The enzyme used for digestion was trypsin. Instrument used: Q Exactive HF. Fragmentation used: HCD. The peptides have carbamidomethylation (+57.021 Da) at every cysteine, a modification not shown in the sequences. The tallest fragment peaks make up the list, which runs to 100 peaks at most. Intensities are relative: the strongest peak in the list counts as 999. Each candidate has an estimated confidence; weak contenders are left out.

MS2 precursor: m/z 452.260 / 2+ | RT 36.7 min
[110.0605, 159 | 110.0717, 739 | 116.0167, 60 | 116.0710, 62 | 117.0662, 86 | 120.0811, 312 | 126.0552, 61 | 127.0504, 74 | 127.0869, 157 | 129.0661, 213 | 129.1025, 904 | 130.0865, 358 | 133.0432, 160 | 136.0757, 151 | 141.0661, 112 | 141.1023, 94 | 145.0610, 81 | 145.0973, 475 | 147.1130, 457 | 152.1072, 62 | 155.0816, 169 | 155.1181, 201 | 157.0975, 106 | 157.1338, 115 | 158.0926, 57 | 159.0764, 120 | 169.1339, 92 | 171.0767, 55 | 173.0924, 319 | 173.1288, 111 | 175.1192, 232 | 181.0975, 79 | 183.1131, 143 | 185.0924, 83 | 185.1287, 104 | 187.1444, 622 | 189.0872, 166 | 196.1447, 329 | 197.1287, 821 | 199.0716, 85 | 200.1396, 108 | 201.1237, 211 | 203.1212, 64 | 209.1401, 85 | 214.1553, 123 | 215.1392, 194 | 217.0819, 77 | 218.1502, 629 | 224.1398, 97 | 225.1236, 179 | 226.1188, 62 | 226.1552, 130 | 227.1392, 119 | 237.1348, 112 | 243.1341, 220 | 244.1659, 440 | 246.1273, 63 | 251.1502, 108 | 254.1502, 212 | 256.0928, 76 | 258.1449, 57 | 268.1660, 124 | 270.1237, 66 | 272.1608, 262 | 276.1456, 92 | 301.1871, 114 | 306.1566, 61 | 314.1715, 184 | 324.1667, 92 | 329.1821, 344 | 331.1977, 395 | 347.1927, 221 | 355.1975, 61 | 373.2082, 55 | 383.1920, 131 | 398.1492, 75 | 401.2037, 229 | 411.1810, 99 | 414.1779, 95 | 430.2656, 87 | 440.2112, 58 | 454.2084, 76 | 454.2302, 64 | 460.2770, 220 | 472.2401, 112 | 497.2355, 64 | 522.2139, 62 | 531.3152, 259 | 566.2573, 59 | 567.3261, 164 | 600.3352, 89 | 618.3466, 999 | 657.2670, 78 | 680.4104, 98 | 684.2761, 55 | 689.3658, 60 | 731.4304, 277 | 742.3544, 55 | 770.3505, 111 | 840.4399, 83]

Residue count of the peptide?
9 amino acid residues.

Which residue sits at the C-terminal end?
Lysine (K).

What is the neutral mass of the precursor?
The value is 902.505 Da, the product of (m/z − 1.00728) and 2.

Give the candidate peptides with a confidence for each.
1. ATISALEAK, confident

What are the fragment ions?
y1-H2O+ = 129.1025, y1-NH3+ = 130.0865, a2+ = 145.0973, y1+ = 147.1130, b2-H2O+ = 155.0816, b2+ = 173.0924, y2-H2O+ = 200.1396, y2-NH3+ = 201.1237, y2+ = 218.1502, int. ISA-H2O = 254.1502, b3-H2O+ = 268.1660, int. ISA = 272.1608, int. ALE = 314.1715, y3-H2O+ = 329.1821, y3+ = 347.1927, b4-H2O+ = 355.1975, b4+ = 373.2082, int. SALE = 401.2037, y4+ = 460.2770, y5+ = 531.3152, y6-H2O+ = 600.3352, y6+ = 618.3466, y7+ = 731.4304
Likely also present: QLGSECLHVSPK (3+, m/z 452.23): y2+ = 244.1659, y3+ = 331.1977, y4+ = 430.2656, y5+ = 567.3261, y6+ = 680.4104, y7+ = 840.4399